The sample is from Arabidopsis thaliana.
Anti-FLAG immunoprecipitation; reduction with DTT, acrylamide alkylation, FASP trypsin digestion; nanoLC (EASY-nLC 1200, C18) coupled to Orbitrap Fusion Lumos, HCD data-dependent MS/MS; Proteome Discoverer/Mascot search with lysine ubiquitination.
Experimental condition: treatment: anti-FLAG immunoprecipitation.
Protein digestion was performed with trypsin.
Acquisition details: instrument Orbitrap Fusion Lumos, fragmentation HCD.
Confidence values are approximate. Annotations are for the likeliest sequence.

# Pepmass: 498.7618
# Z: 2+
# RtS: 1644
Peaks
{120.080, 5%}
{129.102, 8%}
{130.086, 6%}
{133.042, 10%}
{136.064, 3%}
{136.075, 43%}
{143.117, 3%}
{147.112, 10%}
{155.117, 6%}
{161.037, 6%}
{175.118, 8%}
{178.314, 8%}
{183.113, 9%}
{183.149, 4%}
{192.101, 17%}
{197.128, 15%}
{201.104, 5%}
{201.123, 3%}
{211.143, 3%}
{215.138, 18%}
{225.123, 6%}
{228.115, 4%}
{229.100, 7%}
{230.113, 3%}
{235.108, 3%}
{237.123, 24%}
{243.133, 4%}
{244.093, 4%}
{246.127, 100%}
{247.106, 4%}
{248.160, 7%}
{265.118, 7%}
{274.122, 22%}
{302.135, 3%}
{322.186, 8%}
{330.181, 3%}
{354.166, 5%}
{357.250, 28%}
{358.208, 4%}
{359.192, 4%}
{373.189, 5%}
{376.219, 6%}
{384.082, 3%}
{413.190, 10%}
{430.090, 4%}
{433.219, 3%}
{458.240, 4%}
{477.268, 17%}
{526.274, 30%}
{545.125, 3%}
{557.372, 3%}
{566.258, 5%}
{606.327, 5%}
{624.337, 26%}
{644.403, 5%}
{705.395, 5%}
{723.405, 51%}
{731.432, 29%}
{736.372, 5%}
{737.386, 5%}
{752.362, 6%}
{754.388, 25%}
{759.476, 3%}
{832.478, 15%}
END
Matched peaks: y1 = 147.112; y2 = 248.160; y3 = 376.219; y4 = 477.268; y5 = 624.337; y6 = 723.405; b2 = 274.122; b3 = 373.189; y1-H2O = 129.102; y1-NH3 = 130.086; y3-H2O = 358.208; y3-NH3 = 359.192; y5-H2O = 606.327; y6-H2O = 705.395; a1 = 133.042; a2 = 246.127; imm(F) = 120.080
Possible peptides:
1. C(cam)IVFTQTK	confident
Modifications: carbamidomethylation on C1; Chemical formula: C44H73N11O13S; Monoisotopic mass: 995.5110 Da; Precursor mass error: -2.0 ppm; Explained intensity: 41%; Backbone bonds with an ion: 6 of 7; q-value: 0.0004; Neutral mass: 995.509 Da; Stretches of unproven order: C1-I2